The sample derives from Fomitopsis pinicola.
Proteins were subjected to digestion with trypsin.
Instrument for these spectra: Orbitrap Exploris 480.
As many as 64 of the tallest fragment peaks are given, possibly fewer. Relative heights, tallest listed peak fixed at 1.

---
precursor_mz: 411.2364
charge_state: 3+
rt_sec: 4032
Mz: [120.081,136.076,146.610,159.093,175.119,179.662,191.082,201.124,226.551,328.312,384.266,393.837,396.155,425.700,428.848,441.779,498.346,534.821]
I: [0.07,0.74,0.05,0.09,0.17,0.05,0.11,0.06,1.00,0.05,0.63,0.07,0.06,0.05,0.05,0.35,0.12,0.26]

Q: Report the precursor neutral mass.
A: Take the m/z, subtract 1.00728, multiply what remains by 3, and you get 1230.687 Da.

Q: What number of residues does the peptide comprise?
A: A total of 9 residues.

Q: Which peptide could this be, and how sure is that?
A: YWDLRPILR (0.99)

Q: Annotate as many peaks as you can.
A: 136.08 -> imm(Y); 159.09 -> imm(W); 175.12 -> y1; 384.27 -> y6++; 441.78 -> y7++; 534.82 -> y8++

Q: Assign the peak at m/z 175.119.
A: The peak at m/z 175.119 belongs to y1, i.e. the last residue (R), charge 1+.

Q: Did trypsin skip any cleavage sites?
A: None were missed.

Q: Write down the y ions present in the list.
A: y1, y6, y7 and y8.